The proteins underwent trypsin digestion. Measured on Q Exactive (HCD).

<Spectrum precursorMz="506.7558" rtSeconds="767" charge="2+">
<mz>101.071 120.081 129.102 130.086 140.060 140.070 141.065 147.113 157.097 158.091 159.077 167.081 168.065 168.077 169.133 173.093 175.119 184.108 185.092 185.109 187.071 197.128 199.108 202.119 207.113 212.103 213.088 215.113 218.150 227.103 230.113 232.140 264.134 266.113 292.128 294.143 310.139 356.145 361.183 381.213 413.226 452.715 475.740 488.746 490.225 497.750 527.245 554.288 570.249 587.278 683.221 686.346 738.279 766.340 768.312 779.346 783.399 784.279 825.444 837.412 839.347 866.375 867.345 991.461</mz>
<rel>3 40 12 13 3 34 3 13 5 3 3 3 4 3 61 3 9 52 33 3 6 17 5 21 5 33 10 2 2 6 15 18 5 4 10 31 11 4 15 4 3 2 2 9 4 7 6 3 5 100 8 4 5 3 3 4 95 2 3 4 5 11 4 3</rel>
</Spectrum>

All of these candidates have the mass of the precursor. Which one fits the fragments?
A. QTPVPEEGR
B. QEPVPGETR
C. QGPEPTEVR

Option A, QTPVPEEGR.

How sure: 99%
Annotated peaks:
a1	101.071
y1-NH3	158.091
EG-CO internal	159.077
PV-CO internal	169.133
y1	175.119
EG internal	187.071
PV internal	197.128
TP internal	199.108
a2	202.119
b2-H2O	212.103
b2-NH3	213.088
y2-NH3	215.113
PE internal	227.103
b2	230.113
y2	232.140
y5^2	294.143
b3-NH3	310.139
PEE internal	356.145
y3	361.183
y4	490.225
precursor-H2O^2	497.750
y5-NH3	570.249
y5	587.278
y6	686.346
y7	783.399